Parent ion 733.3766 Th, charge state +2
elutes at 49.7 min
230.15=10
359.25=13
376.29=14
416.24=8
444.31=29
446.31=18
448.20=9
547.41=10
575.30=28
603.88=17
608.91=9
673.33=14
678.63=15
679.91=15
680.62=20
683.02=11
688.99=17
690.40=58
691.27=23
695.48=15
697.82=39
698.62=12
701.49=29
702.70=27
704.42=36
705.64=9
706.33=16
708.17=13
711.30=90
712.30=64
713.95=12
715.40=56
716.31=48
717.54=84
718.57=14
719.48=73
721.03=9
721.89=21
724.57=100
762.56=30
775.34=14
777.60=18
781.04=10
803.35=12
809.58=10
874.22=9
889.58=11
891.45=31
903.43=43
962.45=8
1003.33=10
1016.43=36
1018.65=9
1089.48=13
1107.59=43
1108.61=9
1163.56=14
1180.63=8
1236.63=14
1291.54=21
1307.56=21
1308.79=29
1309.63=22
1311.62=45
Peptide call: [TMT6plex]-ESEEAQIFQR
Reliability: 99%
Mods: a TMT 6/10/11-plex tag on the N-terminus | Chemical formula: C60[13C]4H101N16[15N]O22 | Calculated monoisotopic mass: 1464.7412 Da | Precursor error: -1.7 ppm | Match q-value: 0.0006 | From protein: Caspase recruitment domain-containing protein 6 (CARD6, Q9BX69) | Species: Homo sapiens | Measured neutral mass: 1464.739 Da | Residues whose order the peaks leave open: none
Peak identities:
- b1, 359.25
- b2, 446.31
- a3, 547.41
- b3, 575.30
- b4, 704.42
- precursor-H2O(2+), 724.57
- y6, 762.56
- b5, 775.34
- y7, 891.45
- b6, 903.43
- b7, 1016.43
- y9-H2O, 1089.48
- y9, 1107.59
- y9 M+1, 1108.61
- b8, 1163.56
- b9, 1291.54

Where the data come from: The sample derives from Homo sapiens. Conditions of this sample: fraction: 5. The sample was digested using trypsin. Fragmentation by CID; spectra measured on Orbitrap Fusion Lumos. The fragment scans are low resolution (about ±0.5 m/z).